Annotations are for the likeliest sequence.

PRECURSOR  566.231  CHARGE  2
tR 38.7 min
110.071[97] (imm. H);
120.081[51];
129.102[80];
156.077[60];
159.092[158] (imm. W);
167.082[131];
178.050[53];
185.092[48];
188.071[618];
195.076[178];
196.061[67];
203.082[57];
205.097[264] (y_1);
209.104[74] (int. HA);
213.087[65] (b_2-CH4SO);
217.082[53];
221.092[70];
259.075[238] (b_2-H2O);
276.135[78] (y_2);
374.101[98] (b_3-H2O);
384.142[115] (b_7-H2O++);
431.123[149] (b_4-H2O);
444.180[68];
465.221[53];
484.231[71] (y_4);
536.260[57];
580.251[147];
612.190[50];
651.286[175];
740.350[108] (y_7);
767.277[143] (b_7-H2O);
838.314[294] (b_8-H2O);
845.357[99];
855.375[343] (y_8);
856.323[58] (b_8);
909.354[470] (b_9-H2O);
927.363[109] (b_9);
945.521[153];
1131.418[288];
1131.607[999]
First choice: EM[+15.9949]DGAQHAAW
ID confidence: 99%
Modified residues: oxidation on M2
Bonds covered: 5 of 9
Protein match: NFX1-type zinc finger-containing protein 1 (ZNFX1, Q9P2E3)
Observed mass: 1130.447 Da

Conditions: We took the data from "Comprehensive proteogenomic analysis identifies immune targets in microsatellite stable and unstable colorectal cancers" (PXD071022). The biological source of the sample is Homo sapiens. Sample conditions: material: primary tumor tissue (large intestine); clinical group: colorectal adenocarcinoma; extract: HLA class I peptides (W6/32 immunoprecipitation). Data were acquired on peptides that had not been treated with a protease. The measurements were made on Orbitrap Ascend.